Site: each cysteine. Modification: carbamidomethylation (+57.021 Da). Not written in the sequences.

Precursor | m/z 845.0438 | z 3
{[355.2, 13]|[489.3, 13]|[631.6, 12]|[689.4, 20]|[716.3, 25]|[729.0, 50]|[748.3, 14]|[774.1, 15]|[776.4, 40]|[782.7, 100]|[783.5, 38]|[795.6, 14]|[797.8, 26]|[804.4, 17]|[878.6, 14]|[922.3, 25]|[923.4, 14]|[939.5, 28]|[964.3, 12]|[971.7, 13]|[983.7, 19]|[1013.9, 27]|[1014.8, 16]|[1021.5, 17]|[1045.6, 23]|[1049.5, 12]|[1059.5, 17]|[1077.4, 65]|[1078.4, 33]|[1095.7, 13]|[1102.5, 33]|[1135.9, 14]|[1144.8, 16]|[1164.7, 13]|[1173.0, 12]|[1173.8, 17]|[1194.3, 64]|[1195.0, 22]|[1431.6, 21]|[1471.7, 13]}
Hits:
  [+27.9949]-SGAGTEDSACIPWAYYSTVDQVK [0.20]
  SGAGTEDS[+27.9949]ACIPWAYYSTVDQVK [0.10]
  S[+27.9949]GAGTEDSACIPWAYYSTVDQVK [0.05]
Too few site-determining ions to place the modification firmly.
Precursor neutral mass: 2532.110 Da
Fragment matches (first sequence):
{[355.2, 13] [none]|[489.3, 13] [y4]|[631.6, 12] [none]|[689.4, 20] [y6]|[716.3, 25] [b14^2]|[729.0, 50] [y12^2]|[748.3, 14] [none]|[774.1, 15] [none]|[776.4, 40] [y7]|[782.7, 100] [none]|[783.5, 38] [none]|[795.6, 14] [none]|[797.8, 26] [b15^2]|[804.4, 17] [b9]|[878.6, 14] [none]|[922.3, 25] [none]|[923.4, 14] [none]|[939.5, 28] [y8]|[964.3, 12] [b10]|[971.7, 13] [none]|[983.7, 19] [none]|[1013.9, 27] [b19-H2O^2]|[1014.8, 16] [none]|[1021.5, 17] [none]|[1045.6, 23] [none]|[1049.5, 12] [none]|[1059.5, 17] [none]|[1077.4, 65] [b11]|[1078.4, 33] [b11 isotope]|[1095.7, 13] [none]|[1102.5, 33] [y9]|[1135.9, 14] [none]|[1144.8, 16] [b21^2]|[1164.7, 13] [none]|[1173.0, 12] [none]|[1173.8, 17] [none]|[1194.3, 64] [b22^2]|[1195.0, 22] [none]|[1431.6, 21] [b14]|[1471.7, 13] [none]}

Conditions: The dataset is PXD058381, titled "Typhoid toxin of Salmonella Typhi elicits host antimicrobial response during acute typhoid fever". Source organism: Homo sapiens. Recorded for this sample: material: blood plasma, immunodepleted of 14 abundant proteins. The protease used was trypsin. Acquired on LTQ Orbitrap Elite with CID. The fragment scans are low resolution (about ±0.5 m/z).